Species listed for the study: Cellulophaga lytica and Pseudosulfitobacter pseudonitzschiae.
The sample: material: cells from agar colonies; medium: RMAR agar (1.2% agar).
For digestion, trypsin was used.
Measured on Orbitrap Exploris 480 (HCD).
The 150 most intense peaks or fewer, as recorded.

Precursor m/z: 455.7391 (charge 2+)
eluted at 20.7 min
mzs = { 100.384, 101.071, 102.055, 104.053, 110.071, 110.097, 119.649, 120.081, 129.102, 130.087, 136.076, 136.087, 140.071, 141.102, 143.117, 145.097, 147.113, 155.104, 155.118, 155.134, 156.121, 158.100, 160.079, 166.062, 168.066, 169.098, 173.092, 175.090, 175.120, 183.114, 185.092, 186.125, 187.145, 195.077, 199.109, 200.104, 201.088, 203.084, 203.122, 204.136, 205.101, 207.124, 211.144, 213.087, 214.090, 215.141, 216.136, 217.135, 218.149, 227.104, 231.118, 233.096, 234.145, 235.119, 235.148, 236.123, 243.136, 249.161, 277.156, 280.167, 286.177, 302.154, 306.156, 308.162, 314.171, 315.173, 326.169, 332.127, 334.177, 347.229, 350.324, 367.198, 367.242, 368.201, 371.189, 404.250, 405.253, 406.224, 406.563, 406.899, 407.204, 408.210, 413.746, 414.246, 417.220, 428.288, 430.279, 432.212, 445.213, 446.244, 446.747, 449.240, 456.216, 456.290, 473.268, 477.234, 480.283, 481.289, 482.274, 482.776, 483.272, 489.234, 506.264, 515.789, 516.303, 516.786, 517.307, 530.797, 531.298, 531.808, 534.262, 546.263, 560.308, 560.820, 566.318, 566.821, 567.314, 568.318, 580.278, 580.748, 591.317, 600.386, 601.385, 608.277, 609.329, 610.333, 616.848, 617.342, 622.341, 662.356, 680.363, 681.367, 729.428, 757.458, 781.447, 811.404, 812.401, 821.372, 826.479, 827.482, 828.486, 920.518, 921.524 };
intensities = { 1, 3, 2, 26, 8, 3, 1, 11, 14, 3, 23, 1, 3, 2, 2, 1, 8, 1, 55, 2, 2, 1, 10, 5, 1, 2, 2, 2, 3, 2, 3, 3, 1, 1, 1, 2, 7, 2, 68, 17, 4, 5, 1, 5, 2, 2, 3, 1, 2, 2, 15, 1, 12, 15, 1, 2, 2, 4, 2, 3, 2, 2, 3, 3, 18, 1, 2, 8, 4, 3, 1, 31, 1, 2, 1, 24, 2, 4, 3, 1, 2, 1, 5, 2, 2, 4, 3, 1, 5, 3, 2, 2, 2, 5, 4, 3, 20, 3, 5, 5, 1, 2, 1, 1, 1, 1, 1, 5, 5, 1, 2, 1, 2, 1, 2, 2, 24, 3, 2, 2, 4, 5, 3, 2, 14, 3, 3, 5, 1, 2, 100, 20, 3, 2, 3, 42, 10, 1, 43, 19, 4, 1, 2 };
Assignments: 147.113 [y1+ +K] | 204.136 [y2+ +G] | 367.198 [y3+ +Y] | 480.283 [y4+ +L] | 609.329 [y5+ +E] | 680.363 [y6+ +A] | 811.404 [y7+ +M] | 231.118 [b2+ +VM] | 302.154 [b3+ +A] | 129.102 [y1-H2O+] | 130.087 [y1-NH3+] | 186.125 [y2-H2O+] | 591.317 [y5-H2O+] | 662.356 [y6-H2O+] | 203.122 [a2+] | 173.092 [AE-CO internal] | 175.090 [MA-CO internal] | 201.088 [AE internal] | 203.084 [MA internal] | 215.141 [EL-CO internal] | 243.136 [EL internal] | 249.161 [LY-CO internal] | 277.156 [LY internal] | 314.171 [AEL internal] | 332.127 [MAE internal] | 334.177 [LYG internal] | 445.213 [MAEL internal] | 477.234 [AELY internal] | 102.055 [imm(E)] | 104.053 [imm(M)] | 136.076 [imm(Y)] | 315.173 [AEL internal isotope] | 368.201 [y3+ isotope] | 481.289 [y4+ isotope] | 610.333 [y5+ isotope] | 681.367 [y6+ isotope] | 812.401 [y7+ isotope]
Rank 1: VMAELYGK
Confidence in the match: 99%
Mods: none
Monoisotopic mass: 909.4630 Da
Precursor mass error: +0.7 ppm
Intensity explained: 52%
Cleavages seen: 7 of 7
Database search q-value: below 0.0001
Organism: Cellulophaga lytica
Precursor neutral mass: 909.464 Da
Likely interfering peptide: ETLYGISK, 2+, precursor 455.75. Ions: 234.145 [y2+] | 347.229 [y3+] | 404.250 [y4+] | 567.314 [y5+] | 781.447 [y7+]